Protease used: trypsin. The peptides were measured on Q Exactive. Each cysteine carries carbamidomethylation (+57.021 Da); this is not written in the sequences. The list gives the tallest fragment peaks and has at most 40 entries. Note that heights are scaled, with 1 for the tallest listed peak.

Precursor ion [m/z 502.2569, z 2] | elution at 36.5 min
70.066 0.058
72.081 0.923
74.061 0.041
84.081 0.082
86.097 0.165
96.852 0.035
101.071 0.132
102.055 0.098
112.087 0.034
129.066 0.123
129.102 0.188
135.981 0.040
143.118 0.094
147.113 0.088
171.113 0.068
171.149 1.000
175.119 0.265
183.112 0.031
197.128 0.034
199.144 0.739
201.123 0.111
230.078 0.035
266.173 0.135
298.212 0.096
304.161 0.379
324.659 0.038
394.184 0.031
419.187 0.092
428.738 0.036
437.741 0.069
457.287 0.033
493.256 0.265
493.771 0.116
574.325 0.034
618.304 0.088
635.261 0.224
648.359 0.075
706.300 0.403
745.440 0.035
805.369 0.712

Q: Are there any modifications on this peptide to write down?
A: No, none to report.

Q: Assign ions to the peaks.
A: y1 at 175.12, y2 at 304.16, y3 at 419.19, y5 at 635.26, y6 at 706.30, y7 at 805.37, b2 at 199.14, b3 at 298.21, y7-H2O^2 at 394.18, a2 at 171.15, VA-CO internal at 143.12, VA internal at 171.11, imm V at 72.08, imm T at 74.06, imm E at 102.06, imm R-NH3 at 112.09

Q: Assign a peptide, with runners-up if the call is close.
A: VVVATDDER 0.99

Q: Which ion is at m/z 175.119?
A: That's y1 at m/z 175.119, in other words the last residue (R), charge 1+.

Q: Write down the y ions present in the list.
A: y1, y2, y3, y5, y6 and y7.